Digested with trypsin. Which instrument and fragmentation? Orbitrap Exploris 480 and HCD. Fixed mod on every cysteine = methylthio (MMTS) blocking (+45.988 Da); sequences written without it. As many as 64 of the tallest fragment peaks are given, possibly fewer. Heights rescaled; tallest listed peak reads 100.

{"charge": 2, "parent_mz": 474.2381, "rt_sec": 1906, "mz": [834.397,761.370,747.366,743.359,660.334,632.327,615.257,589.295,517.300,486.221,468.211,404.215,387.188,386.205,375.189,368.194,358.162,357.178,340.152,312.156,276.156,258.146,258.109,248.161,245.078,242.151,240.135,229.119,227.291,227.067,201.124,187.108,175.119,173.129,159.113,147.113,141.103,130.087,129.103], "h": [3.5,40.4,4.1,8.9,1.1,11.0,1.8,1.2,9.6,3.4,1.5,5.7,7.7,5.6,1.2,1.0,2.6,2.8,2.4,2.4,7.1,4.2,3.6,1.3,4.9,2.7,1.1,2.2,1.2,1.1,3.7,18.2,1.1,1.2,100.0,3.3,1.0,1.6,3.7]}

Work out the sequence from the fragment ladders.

The precursor, m/z 474.2381 with charge state 2+, has neutral mass 946.462 Da.

y ladder, read from the C-terminal end, beginning with water plus a proton (19.018):
y1 147.113: +128.095 = K
y2 276.156: +129.043 = E
y3 404.215: +128.059 = Q
y4 517.300: +113.085 = L/I
y5 632.327: +115.027 = D
y6 761.370: +129.043 = E
Between the last y ion and the whole peptide (MH+): 186.10 = maybe W, or S + V; order not shown

The steps fix [186.10]EDLQEK, where a mass stands for residues that they leave open. L stands for leucine or isoleucine, which have the same mass.

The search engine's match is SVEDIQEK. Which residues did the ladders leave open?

186.10: SV, 186.100 by calculation
Total: 946.461 Da calculated, 946.462 Da from the precursor.

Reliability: 99%
Peak labels:
y1: 147.113
y2: 276.156
y3: 404.215
y4: 517.300
y5: 632.327
y6: 761.370
b2: 187.108
y1-H2O: 129.103
y1-NH3: 130.087
y2-H2O: 258.146
y3-H2O: 386.205
y3-NH3: 387.188
y6-H2O: 743.359
a2: 159.113
int(VE-CO): 201.124
int(ED-H2O): 227.067
int(VE): 229.119
int(IQ): 242.151
int(ED): 245.078
int(QE): 258.109
int(EDI-H2O): 340.152
int(DIQ): 357.178
int(EDI): 358.162
int(EDIQ): 486.221